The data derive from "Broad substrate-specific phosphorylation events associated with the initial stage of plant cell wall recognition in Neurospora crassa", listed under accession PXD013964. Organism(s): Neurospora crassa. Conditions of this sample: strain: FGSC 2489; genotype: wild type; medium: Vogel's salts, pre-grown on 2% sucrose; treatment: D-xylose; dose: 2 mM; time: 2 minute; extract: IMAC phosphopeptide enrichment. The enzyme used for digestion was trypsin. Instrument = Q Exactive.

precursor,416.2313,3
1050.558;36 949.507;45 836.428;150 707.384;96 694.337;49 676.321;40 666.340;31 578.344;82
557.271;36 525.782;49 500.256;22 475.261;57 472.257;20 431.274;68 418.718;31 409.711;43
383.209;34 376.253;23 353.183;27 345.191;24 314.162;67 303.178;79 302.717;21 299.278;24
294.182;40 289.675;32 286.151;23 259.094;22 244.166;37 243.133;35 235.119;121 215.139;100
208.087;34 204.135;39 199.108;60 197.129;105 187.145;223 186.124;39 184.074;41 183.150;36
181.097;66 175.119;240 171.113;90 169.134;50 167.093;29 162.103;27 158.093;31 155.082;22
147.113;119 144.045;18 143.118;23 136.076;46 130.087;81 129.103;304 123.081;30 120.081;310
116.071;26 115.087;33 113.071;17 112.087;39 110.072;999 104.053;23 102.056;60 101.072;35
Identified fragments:
- 101.07: Imm-Q
- 102.06: Imm-E
- 112.09: Imm-R-NH3
- 120.08: Imm-F
- 158.09: y1-NH3
- 169.13: a2
- 175.12: y1
- 197.13: b2
- 286.15: y2-NH3
- 289.68: y4²⁺
- 303.18: y2
- 345.19: y5-H2O²⁺
- 383.21: y9³⁺
- 409.71: y6-H2O²⁺
- 418.72: y6²⁺
- 431.27: y3
- 475.26: y7²⁺
- 525.78: y8²⁺
- 578.34: y4
- 707.38: y5
- 836.43: y6
- 949.51: y7
- 1050.56: y8
Interpretation: VPTLEEFKQR
Match confidence: 99%
Calculated monoisotopic mass: 1245.6717 Da; Bonds covered: 9 of 9; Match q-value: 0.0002; Protein match: 5-methyltetrahydropteroyltriglutamate--homocysteine S-methyltransferase (met-8, Q1K5P6); Species: Neurospora crassa; Residues the ladder does not order: none